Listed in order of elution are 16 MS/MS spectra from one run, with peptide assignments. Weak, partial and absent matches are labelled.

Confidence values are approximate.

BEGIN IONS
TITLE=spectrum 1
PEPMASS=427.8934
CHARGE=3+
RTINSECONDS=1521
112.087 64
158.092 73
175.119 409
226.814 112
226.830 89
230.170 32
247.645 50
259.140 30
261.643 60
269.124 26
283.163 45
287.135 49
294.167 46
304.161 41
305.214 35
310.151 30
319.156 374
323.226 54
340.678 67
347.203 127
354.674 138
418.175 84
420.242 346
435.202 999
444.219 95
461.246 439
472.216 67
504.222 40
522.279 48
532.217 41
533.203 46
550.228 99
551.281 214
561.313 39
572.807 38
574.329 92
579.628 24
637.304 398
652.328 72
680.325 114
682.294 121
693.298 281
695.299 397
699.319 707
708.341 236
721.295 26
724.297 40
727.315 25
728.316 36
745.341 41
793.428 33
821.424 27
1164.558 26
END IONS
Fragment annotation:
- 175.119: y1
- 347.203: y3
- 461.246: y4
- 574.329: y5
- 572.807: y10^2+
- 294.167: b2
- 522.279: b4
- 261.643: b4^2+
- 637.304: b5
- 319.156: b5^2+
- 708.341: b6
- 354.674: b6^2+
- 821.424: b7
- 158.092: y1-NH3
- 259.140: y2-NH3
- 444.219: y4-NH3
- 310.151: b5-H2O^2+
- 793.428: a7
- 269.124: int. NAT-H2O
- 287.135: int. NAT
- 112.087: imm(R-NH3)
Top candidate: HRVEDALNATR
Certainty: firm, 99%
Modifications: none
Precursor mass error: -0.1 ppm

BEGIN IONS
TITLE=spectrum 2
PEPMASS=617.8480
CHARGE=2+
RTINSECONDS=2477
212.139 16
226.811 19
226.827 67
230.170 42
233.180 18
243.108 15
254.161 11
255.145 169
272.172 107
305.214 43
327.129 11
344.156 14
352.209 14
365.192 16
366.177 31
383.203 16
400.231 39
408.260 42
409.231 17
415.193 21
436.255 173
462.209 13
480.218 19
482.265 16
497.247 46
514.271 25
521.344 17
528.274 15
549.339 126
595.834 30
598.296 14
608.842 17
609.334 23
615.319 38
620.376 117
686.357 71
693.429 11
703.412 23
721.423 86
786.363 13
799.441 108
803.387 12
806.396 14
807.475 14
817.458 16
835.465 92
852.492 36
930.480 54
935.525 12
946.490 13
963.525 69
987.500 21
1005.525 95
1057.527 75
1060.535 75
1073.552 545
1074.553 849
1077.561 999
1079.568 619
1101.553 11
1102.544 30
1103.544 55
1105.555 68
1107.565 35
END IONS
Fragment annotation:
- 272.172: y2
- 400.231: y3
- 514.271: y4
- 615.319: y5
- 686.357: y6
- 799.441: y7
- 436.255: b1
- 549.339: b2
- 620.376: b3
- 721.423: b4
- 835.465: b5
- 963.525: b6
- 254.161: y2-H2O
- 255.145: y2-NH3
- 383.203: y3-NH3
- 497.247: y4-NH3
- 598.296: y5-NH3
- 703.412: b4-H2O
- 817.458: b5-H2O
- 946.490: b6-NH3
- 408.260: a1
- 521.344: a2
- 693.429: a4
- 807.475: a5
- 935.525: a6
- 608.842: parent-H2O^2+
- 609.334: parent-NH3^2+
- 344.156: int. TNQ
- 415.193: int. ATNQ
- 305.214: intact tag
Top candidate: [TMTpro]-MIATNQPR
Certainty: firm, 99%
Modifications: a TMTpro tag on the N-terminus
Precursor mass error: -0.8 ppm

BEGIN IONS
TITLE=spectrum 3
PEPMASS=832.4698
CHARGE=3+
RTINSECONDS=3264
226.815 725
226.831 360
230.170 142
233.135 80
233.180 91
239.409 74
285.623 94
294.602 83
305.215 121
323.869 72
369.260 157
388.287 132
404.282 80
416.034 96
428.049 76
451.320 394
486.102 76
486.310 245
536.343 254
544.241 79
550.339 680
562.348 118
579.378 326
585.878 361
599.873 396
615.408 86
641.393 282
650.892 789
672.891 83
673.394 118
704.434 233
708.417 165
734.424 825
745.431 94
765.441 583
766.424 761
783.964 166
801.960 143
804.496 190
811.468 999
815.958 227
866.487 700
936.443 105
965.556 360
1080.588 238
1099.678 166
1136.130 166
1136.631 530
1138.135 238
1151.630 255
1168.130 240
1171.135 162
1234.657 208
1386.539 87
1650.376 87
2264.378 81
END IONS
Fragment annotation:
- 451.320: y1
- 579.378: y2
- 369.260: b1^2+
- 486.310: b3^2+
- 1099.678: b4
- 550.339: b4^2+
- 599.873: b5^2+
- 673.394: b6^2+
- 766.424: b8^2+
- 815.958: b9^2+
- 562.348: y2-NH3
- 305.215: intact tag
Top candidate: [TMTpro]-K[TMTpro]YAQVM[Oxidation]ADVIGDQK[TMTpro] via the M+1 peak
Certainty: fair, 65%
Not ruled out: [TMTpro]-K[TMTpro]YAQVM[Oxidation]ADVIGDQ[Deamidated]K[TMTpro] - speculative, 25%

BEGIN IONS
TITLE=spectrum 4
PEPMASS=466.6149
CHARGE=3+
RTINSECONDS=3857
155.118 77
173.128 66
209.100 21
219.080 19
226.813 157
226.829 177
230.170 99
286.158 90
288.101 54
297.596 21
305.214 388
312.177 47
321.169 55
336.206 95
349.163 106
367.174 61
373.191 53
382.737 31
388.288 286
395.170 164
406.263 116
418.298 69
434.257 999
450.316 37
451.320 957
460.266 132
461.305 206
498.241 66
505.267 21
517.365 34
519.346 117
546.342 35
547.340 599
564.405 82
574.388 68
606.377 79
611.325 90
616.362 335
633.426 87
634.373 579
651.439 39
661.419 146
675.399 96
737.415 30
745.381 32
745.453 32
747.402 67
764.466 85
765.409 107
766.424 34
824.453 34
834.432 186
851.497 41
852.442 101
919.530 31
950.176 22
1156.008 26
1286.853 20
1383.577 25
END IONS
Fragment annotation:
- 451.320: y1
- 564.405: y2
- 633.426: y3
- 764.466: y4
- 382.737: y4^2+
- 851.497: y5
- 434.257: b1
- 547.340: b2
- 634.373: b3
- 765.409: b4
- 834.432: b5
- 616.362: b3-H2O
- 747.402: b4-H2O
- 406.263: a1
- 519.346: a2
- 606.377: a3
- 737.415: a4
- 219.080: int. SM
- 288.101: int. SMS[Dehydrated]
- 305.214: intact tag
Top candidate: [TMTpro]-EISMS[Dehydrated]IK[TMTpro]
Certainty: good, 90%
Modifications: a TMTpro tag on the N-terminus, dehydration on S5 and a TMTpro tag on K7
Precursor mass error: -1.2 ppm

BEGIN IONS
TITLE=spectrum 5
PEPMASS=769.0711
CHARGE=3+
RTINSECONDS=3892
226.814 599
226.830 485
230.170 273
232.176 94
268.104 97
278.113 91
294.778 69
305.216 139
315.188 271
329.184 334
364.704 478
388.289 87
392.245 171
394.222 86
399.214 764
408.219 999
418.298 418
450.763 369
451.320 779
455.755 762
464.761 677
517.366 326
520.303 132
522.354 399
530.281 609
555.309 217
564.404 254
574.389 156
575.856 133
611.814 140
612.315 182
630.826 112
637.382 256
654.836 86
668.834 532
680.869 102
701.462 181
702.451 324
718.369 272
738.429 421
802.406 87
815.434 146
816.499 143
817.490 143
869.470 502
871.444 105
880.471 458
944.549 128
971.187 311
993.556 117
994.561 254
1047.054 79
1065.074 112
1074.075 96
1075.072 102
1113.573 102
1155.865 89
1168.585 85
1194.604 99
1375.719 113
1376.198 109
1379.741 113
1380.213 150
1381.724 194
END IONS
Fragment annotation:
- 451.320: y1
- 522.354: y2
- 637.382: y3
- 738.429: y4
- 869.470: y5
- 520.303: b2
- 329.184: b3^2+
- 364.704: b4^2+
- 815.434: b5
- 408.219: b5^2+
- 464.761: b6^2+
- 530.281: b7^2+
- 611.814: b8^2+
- 668.834: b9^2+
- 718.369: b10^2+
- 399.214: b5-H2O^2+
- 455.755: b6-H2O^2+
- 278.113: int. YN
- 305.216: intact tag
- 612.315: b8^2+ iso1
Top candidate: [TMTpro]-QSHASIMYNVMTDAK[TMTpro] via the M+1 peak
Certainty: firm, 98%
Modifications: a TMTpro tag on the N-terminus and a TMTpro tag on K15

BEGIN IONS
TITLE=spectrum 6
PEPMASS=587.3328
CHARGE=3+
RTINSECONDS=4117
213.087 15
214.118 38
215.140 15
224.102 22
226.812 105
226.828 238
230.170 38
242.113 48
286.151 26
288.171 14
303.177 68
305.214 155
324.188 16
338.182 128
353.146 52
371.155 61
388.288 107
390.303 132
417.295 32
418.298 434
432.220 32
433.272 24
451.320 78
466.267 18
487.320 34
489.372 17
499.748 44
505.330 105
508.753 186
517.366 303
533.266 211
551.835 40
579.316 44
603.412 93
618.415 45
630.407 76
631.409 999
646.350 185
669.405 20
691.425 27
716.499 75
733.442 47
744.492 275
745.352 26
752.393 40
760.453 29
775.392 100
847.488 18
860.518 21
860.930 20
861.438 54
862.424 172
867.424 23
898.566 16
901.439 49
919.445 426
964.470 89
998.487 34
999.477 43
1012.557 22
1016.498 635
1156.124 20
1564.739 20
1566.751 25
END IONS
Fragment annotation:
- 303.177: y2
- 432.220: y3
- 533.266: y4
- 646.350: y5
- 775.392: y6
- 862.424: y7
- 919.445: y8
- 1016.498: y9
- 508.753: y9^2+
- 418.298: b1
- 517.366: b2
- 631.409: b3
- 744.492: b4
- 898.566: b6
- 286.151: y2-NH3
- 901.439: y8-H2O
- 998.487: y9-H2O
- 999.477: y9-NH3
- 499.748: y9-H2O^2+
- 390.303: a1
- 489.372: a2
- 603.412: a3
- 716.499: a4
- 214.118: int. VN
- 215.140: int. IT
- 224.102: int. PGS-H2O
- 242.113: int. PGS
- 371.155: int. PGSE
- 305.214: intact tag
Top candidate: [TMTpro]-IVNLPGSEITQ[Deamidated]QR
Certainty: firm, 98%
Modifications: a TMTpro tag on the N-terminus and deamidation on Q11
Precursor mass error: -2.0 ppm

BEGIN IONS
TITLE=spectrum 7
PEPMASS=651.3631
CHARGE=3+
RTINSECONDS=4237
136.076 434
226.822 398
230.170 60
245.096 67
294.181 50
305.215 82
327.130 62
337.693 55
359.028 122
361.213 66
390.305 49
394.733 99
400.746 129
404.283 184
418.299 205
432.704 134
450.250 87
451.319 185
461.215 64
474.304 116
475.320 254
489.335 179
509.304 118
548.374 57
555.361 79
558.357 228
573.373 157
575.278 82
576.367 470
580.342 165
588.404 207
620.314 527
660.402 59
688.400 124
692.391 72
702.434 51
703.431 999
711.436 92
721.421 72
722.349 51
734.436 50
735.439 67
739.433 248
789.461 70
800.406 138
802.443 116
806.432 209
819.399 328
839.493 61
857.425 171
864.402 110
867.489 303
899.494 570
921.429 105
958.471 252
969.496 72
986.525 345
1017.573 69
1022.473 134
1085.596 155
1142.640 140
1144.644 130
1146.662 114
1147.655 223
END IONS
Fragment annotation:
- 474.304: y4
- 573.373: y5
- 688.400: y6
- 802.443: y7
- 899.494: y8
- 450.250: y8^2+
- 986.525: y9
- 1085.596: y10
- 418.299: b1
- 489.335: b2
- 576.367: b3
- 739.433: b4
- 867.489: b5
- 555.361: y5-H2O
- 969.496: y9-NH3
- 558.357: b3-H2O
- 721.421: b4-H2O
- 390.305: a1
- 548.374: a3
- 711.436: a4
- 839.493: a5
- 327.130: int. PND
- 136.076: imm(Y)
- 305.215: intact tag
Top candidate: [TMTpro]-IASYQVSPNDVVSIR
Certainty: firm, 99%
Modifications: a TMTpro tag on the N-terminus
Precursor mass error: -1.3 ppm
Specificity: one end was not made by the enzyme

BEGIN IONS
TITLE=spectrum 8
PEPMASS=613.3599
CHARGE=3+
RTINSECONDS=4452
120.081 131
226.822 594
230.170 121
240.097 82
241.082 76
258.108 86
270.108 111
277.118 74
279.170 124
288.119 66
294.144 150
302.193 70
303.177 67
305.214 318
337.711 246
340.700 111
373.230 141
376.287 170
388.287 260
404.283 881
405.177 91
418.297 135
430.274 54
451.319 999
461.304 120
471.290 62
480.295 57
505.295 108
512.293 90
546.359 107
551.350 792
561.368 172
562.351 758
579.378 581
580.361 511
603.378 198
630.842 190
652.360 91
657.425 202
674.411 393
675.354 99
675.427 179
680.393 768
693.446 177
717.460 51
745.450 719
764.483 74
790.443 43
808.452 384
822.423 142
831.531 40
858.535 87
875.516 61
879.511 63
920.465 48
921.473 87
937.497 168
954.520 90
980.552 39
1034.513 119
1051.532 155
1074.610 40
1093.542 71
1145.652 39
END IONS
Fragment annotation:
- 451.319: y1
- 580.361: y2
- 693.446: y3
- 764.483: y4
- 879.511: y5
- 980.552: y6
- 418.297: b1
- 546.359: b2
- 603.378: b3
- 674.411: b4
- 745.450: b5
- 858.535: b6
- 1074.610: b8
- 1145.652: b9
- 562.351: y2-H2O
- 717.460: a5
- 270.108: int. TDA-H2O
- 288.119: int. TDA
- 305.214: intact tag
Top candidate: [TMTpro]-LQGAALTDALEK[TMTpro]
Certainty: good, 90%
Modifications: a TMTpro tag on the N-terminus and a TMTpro tag on K12
Precursor mass error: -12.4 ppm

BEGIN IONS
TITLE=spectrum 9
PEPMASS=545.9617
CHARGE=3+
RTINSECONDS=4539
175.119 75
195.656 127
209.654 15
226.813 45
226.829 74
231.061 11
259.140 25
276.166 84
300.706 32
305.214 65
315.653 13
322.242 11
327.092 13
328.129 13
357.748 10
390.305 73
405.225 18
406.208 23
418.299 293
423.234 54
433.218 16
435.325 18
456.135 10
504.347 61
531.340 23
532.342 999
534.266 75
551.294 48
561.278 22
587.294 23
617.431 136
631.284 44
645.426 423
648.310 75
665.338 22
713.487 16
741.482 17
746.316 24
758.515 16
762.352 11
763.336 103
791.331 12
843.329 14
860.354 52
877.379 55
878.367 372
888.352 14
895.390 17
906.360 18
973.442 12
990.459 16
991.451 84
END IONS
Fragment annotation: -
Top candidate: unknown

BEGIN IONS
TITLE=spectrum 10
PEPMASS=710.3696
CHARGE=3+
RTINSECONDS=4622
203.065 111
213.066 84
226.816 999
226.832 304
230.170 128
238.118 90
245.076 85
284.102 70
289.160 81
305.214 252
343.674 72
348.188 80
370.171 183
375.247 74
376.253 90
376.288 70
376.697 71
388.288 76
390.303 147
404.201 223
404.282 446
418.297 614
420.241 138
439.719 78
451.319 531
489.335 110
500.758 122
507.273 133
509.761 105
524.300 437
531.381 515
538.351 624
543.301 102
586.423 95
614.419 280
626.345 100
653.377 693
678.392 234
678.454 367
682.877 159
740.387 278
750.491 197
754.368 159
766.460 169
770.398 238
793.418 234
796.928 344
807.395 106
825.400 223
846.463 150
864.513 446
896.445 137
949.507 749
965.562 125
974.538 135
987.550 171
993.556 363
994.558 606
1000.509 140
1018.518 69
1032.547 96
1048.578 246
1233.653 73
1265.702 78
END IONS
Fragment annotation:
- 289.160: y2
- 678.392: y5
- 793.418: y6
- 949.507: y8
- 1048.578: y9
- 1233.653: y11
- 420.241: b1
- 507.273: b2
- 754.368: b4
- 825.400: b5
- 896.445: b6
- 807.395: b5-H2O
- 305.214: intact tag
Top candidate: [TMTpro]-DSW[Trp->Kynurenin]GAAGQVGVDYLINR
Certainty: good, 90%
Modifications: a TMTpro tag on the N-terminus and oxidation to kynurenine on W3
Precursor mass error: -0.2 ppm

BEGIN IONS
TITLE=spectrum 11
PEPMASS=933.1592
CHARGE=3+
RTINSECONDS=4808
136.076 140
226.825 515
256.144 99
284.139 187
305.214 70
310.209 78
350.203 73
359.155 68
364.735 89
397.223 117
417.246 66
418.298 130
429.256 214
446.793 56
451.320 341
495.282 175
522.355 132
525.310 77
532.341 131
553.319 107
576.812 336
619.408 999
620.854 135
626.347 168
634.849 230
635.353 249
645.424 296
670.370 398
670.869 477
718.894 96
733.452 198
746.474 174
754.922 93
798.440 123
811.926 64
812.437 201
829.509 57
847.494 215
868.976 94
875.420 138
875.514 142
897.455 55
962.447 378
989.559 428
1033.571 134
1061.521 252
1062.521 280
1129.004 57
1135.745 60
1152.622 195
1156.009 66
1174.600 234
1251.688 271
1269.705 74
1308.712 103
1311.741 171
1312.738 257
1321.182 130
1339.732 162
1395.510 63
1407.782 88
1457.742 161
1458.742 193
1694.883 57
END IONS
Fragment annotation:
- 417.246: y3
- 875.420: y8
- 962.447: y9
- 1061.521: y10
- 1174.600: y11
- 1457.742: y13
- 553.319: b7^2+
- 634.849: b8^2+
- 1339.732: b9
- 670.370: b9^2+
- 718.894: b10^2+
- 811.926: b11^2+
- 1311.741: a9
- 397.223: int. PWL
- 136.076: imm(Y)
- 305.214: intact tag
- 635.353: b8^2+ iso1
- 670.869: b9^2+ iso1
- 1062.521: y10 iso1
- 1312.738: a9 iso1
- 1458.742: y13 iso1
Top candidate: [TMTpro]-RYVPVEGYAPWLVSGNASELER via the M+1 peak
Certainty: good, 90%
Modifications: a TMTpro tag on the N-terminus

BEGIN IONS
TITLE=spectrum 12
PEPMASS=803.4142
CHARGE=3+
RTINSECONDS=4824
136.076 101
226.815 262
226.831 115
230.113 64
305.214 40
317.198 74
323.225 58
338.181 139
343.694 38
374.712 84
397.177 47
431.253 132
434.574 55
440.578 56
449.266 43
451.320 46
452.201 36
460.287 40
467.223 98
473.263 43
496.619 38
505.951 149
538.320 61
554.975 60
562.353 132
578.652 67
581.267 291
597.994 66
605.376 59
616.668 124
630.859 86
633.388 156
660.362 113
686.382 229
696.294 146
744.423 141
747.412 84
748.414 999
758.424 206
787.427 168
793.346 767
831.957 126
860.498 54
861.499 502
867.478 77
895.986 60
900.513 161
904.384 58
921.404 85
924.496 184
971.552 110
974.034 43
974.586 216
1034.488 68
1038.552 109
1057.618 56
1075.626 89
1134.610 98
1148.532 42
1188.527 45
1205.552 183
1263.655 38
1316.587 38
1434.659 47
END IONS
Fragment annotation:
- 338.181: y2
- 467.223: y3
- 581.267: y4
- 696.294: y5
- 793.346: y6
- 397.177: y6^2+
- 921.404: y7
- 1034.488: y8
- 1148.532: y9
- 1205.552: y10
- 1434.659: y12
- 449.266: b2
- 562.353: b3
- 633.388: b4
- 748.414: b5
- 861.499: b6
- 974.586: b7
- 1075.626: b8
- 904.384: y7-NH3
- 452.201: y7-H2O^2+
- 1188.527: y10-NH3
- 1316.587: y11-NH3
- 431.253: b2-H2O
- 1057.618: b8-H2O
- 230.113: int. TQ
- 136.076: imm(Y)
- 305.214: intact tag
Top candidate: [TMTpro]-GSLADILTQGNLQPN[Deamidated]NEYR
Certainty: good, 95%
Modifications: a TMTpro tag on the N-terminus and deamidation on N15
Precursor mass error: -4.0 ppm

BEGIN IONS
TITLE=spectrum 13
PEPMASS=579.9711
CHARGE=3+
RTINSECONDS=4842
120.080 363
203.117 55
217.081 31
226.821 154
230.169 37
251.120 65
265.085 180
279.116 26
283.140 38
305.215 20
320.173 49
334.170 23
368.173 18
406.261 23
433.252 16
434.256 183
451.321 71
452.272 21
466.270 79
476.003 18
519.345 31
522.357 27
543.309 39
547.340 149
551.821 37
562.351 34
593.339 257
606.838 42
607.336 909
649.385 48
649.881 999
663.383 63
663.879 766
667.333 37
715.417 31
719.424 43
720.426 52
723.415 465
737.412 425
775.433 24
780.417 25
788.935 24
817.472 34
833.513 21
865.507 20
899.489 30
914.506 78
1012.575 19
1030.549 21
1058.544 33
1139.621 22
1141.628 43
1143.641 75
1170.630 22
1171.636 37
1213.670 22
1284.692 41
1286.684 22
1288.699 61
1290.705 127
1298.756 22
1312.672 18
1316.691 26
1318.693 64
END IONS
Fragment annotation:
- 265.085: y2
- 434.256: b1
- 547.340: b2
- 775.433: b4
- 466.270: b5^2+
- 543.309: b7^2+
- 1213.670: b8
- 607.336: b8^2+
- 663.879: b9^2+
- 737.412: b10^2+
- 914.506: b5-NH3
- 406.261: a1
- 519.345: a2
- 251.120: int. FM-CO
- 279.116: int. FM
- 283.140: int. PGQ
- 667.333: int. PMRPGQ
- 120.080: imm(F)
- 305.215: intact tag
Top candidate: [TMTpro]-EIPMRPGQLFMD
Certainty: firm, 99%
Modifications: a TMTpro tag on the N-terminus
Precursor mass error: +0.0 ppm
Specificity: one end was not made by the enzyme

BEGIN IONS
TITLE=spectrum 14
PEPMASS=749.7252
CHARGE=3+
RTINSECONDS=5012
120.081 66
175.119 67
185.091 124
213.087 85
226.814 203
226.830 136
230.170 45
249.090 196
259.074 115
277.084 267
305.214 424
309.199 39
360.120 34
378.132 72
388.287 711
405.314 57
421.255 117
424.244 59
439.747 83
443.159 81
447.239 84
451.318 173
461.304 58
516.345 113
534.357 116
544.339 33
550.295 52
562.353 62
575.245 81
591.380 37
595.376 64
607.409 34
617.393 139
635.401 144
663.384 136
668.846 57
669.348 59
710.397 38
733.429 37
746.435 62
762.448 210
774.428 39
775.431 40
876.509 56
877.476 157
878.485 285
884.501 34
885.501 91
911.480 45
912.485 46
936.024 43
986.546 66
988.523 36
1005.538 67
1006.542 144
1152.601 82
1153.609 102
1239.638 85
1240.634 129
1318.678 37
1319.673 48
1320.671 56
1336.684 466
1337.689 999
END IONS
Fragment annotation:
- 175.119: y1
- 421.255: y3
- 550.295: y4
- 663.384: y5
- 762.448: y6
- 877.476: y7
- 1005.538: y8
- 1152.601: y9
- 1239.638: y10
- 1336.684: y11
- 668.846: y11^2+
- 277.084: b2
- 378.132: b3
- 911.480: b5
- 1318.678: y11-H2O
- 213.087: b2-CH4SO
- 259.074: b2-H2O
- 360.120: b3-H2O
- 447.239: b5-H2O^2+
- 249.090: a2
- 575.245: int. PSFQD
- 617.393: int. K[TMTpro]PS
- 635.401: int. TTK[TMTpro]
- 120.081: imm(F)
- 305.214: intact tag
- 669.348: y11^2+ iso1
- 912.485: b5 iso1
- 1153.609: y9 iso1
- 1240.634: y10 iso1
- 1319.673: y11-H2O iso1
- 1320.671: y11-H2O iso2
Top candidate: M[Oxidation]ETTK[TMTpro]PSFQDVLEFVR
Certainty: firm, 99%
Modifications: oxidation on M1 and a TMTpro tag on K5
Precursor mass error: -1.8 ppm

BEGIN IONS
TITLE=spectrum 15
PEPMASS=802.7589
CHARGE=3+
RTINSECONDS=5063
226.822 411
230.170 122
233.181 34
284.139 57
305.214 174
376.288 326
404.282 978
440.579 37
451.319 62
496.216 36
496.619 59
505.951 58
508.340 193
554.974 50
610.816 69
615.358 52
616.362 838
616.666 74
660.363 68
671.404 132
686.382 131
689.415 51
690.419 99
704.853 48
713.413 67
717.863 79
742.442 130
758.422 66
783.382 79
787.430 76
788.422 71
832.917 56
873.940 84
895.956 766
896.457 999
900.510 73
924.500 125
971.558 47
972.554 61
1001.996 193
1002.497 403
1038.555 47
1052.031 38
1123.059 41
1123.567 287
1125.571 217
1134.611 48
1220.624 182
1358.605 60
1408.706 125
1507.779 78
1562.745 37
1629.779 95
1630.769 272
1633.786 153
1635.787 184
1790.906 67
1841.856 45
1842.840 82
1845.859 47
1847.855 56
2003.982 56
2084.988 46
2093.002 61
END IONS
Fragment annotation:
- 451.319: y1
- 508.340: y2
- 671.404: y3
- 742.442: y4
- 972.554: y6
- 1123.567: y7
- 1220.624: y8
- 610.816: y8^2+
- 1408.706: y10
- 704.853: y10^2+
- 1507.779: y11
- 1790.906: y13
- 895.956: y13^2+
- 1001.996: y15^2+
- 404.282: b1
- 616.362: b3
- 713.413: b4
- 376.288: a1
- 284.139: int. PW
- 496.216: int. PDPW
- 305.214: intact tag
- 896.457: y13^2+ iso1
- 1002.497: y15^2+ iso1
Top candidate: [TMTpro]-VPDPWVSTPEMVAYGK[TMTpro] plus a sodium ion in place of a proton (+21.982 Da), site not determined
Certainty: good, 90%

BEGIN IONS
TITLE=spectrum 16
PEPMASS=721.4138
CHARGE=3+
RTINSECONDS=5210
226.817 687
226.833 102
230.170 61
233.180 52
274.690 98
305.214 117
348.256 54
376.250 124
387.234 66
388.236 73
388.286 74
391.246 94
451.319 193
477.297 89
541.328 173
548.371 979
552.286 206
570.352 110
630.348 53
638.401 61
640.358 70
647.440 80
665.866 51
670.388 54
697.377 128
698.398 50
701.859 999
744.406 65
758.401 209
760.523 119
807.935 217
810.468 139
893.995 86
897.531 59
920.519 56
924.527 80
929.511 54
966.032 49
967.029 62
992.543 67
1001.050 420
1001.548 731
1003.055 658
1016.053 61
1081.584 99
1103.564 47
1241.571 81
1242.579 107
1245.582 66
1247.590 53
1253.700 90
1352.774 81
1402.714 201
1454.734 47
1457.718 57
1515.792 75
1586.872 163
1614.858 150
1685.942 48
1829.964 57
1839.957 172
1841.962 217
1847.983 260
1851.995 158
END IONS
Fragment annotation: -
Top candidate: unidentified

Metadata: Digest: trypsin. Instrument of acquisition: Orbitrap Fusion Lumos.